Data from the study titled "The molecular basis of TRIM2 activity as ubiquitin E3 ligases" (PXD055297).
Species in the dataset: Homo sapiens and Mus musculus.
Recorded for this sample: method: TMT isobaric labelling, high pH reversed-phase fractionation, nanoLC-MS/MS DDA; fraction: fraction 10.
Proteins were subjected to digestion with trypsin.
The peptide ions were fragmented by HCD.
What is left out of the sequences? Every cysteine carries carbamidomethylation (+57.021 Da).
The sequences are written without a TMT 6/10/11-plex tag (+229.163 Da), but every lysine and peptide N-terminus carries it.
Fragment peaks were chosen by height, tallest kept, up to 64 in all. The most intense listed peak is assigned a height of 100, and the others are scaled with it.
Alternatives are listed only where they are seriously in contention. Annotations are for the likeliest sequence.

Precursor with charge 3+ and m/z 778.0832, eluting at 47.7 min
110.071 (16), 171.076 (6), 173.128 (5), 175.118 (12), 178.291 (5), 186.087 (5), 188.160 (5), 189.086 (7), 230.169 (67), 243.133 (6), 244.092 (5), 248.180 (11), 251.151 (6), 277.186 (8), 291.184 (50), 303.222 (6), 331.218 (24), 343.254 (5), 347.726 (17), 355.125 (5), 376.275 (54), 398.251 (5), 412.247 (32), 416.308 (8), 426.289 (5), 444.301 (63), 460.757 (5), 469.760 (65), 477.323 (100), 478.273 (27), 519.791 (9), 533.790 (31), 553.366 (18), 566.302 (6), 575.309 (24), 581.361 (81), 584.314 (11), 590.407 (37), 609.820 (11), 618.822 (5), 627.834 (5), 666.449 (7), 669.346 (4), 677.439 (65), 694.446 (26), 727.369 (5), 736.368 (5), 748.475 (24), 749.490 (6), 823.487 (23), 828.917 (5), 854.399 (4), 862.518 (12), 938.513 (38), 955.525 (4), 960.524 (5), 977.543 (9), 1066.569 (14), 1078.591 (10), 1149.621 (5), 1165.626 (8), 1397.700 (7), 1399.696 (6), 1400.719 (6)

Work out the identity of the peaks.
376.28: y1 +K, 477.32: y2 +T, 590.41: y3 +I, 677.44: y4 +S, 748.48: y5 +A, 862.52: y6 +N, 977.54: y7 +D, 1078.59: y8 +T, 1165.63: y9 +S, 331.22: b1 +T, 444.30: b2 +L, 581.36: b3 +H, 291.18: b3++, 694.45: b4 +L, 347.73: b4++, 823.49: b5 +E, 412.25: b5++, 938.51: b6 +D, 469.76: b6++, 1066.57: b7 +Q, 533.79: b7++, 584.31: b8++ +T, 627.83: b9++ +S, 960.52: y7-NH3, 426.29: b2-H2O, 460.76: b6-H2O++, 575.31: b8-H2O++, 618.82: b9-H2O++, 669.35: b10-H2O++, 303.22: a1, 416.31: a2, 553.37: a3, 666.45: a4, 171.08: internal TS-H2O, 186.09: internal NA, 189.09: internal TS, 243.13: internal LE, 244.09: internal DQ, 251.15: internal LH, 110.07: immonium H, 230.17: intact tag

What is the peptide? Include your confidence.
TLHLEDQTSTDNASITK [99%]

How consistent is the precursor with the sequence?
Calculated m/z 778.0847 implies an error of -2.0 ppm.

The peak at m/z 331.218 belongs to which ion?
Ion b1 is the peak at m/z 331.218: the first residue (T), charge 1+.

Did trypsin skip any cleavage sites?
None present.

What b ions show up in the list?
b1, b2, b3, b4, b5, b6, b7, b8 and b9.